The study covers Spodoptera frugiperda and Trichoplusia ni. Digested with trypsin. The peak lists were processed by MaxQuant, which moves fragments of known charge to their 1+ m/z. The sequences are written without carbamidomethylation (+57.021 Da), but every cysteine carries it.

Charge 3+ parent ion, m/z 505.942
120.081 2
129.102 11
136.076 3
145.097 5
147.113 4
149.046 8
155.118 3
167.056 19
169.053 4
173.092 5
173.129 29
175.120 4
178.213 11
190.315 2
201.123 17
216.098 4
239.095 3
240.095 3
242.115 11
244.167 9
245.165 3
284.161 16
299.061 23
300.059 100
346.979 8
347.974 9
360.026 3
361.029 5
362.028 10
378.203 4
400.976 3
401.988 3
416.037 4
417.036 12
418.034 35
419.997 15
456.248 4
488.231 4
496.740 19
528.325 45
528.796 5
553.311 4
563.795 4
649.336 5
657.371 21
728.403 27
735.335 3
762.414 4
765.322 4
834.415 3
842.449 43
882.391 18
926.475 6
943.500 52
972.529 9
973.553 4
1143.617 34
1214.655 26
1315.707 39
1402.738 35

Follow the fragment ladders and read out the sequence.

The precursor ion at m/z 505.942 carries charge 3+, so its neutral mass is 1514.804 Da.

y series from the C-terminal end, starting value H2O + H+ (19.018):
y1 147.113: +128.095 = K
y2 244.167: +97.054 = P
y 528.325: +284.158 = a gap consistent with Q + R
y 657.371: +129.046 = E
y 728.403: +71.032 = A
y 842.449: +114.046 = N
y 943.500: +101.051 = T
y 1143.617: +200.117 = a gap consistent with L/I + S, or T + V
y 1214.655: +71.038 = A
y 1315.707: +101.052 = T
y 1402.738: +87.031 = S
Final y -> MH+: 113.07 = L/I

These steps get as far as LSTA[200.117 Da]TNAE[284.158 Da]PK, leaving the gaps open. Read L as L or I.

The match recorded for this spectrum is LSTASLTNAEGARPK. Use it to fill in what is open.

Gap 200.117 -> SL (200.116)
Gap 284.158 -> GAR (284.160)
Whole peptide: calculated 1514.805 Da, measured 1514.804.

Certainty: almost certain
Fragment annotation:
943.500,y9
528.325,y5
842.449,y8
1315.707,y13
1402.738,y14
1143.617,y11
173.129,a2
728.403,y7
1214.655,y12
657.371,y6
201.123,b2
284.161,b3-18
129.102,y1-18
244.167,y2
926.475,y9-17
173.092,internal TA
528.796,y10^2
145.097,internal TA-28
216.098,internal TN
147.113,y1
563.795,y11-17^2